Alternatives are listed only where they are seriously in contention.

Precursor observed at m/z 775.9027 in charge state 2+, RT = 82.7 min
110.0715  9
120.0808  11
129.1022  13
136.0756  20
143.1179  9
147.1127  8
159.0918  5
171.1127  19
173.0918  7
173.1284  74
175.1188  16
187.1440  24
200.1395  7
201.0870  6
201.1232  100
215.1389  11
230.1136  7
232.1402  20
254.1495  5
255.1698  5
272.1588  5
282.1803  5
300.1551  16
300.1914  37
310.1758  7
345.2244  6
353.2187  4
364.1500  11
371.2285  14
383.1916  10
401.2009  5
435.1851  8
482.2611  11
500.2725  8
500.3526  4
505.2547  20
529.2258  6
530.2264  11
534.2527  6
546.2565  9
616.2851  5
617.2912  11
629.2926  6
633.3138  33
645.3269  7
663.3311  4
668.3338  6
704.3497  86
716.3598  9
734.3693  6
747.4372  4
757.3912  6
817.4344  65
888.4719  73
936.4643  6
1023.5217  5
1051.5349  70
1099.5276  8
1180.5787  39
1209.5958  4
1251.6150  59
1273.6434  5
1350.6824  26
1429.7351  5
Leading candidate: TVVAEYAIAQC(+57.02)LGR
Confidence: high, 99%
PTMs: carbamidomethylation on C11 | Chemical formula: C67H111N19O21S | Matched intensity: 79%
Identified fragments: 201.1232 is b2, 704.3497 is y6, 173.1284 is a2, 888.4719 is y8, 1051.5349 is y9, 817.4344 is y7, 1251.6150 is y11, 1180.5787 is y10, 300.1914 is b3, 633.3138 is y5, 1350.6824 is y12, 232.1402 is y2, 136.0756 is imm. Y, 505.2547 is y4, 171.1127 is VA internal, 300.1551 is VAE internal, 175.1188 is y1, 371.2285 is b4, 482.2611 is b5-H2O, 364.1500 is AEY internal, 716.3598 is b7-H2O, 143.1179 is VA-CO internal, 435.1851 is AEYA internal, 500.2725 is b5, 645.3269 is b6-H2O, 173.0918 is AE-CO internal, 201.0870 is AE internal, 345.2244 is y3, 734.3693 is b7, 616.2851 is y5-NH3, 282.1803 is b3-H2O, 353.2187 is b4-H2O, 663.3311 is b6

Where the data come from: Origin (species): Phaffia rhodozyma. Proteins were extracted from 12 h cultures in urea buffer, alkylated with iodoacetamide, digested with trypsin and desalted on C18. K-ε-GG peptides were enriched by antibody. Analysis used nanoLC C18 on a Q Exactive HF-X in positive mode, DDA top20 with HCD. Digest: trypsin. The instrument was Q Exactive HF-X, and the fragmentation method was HCD.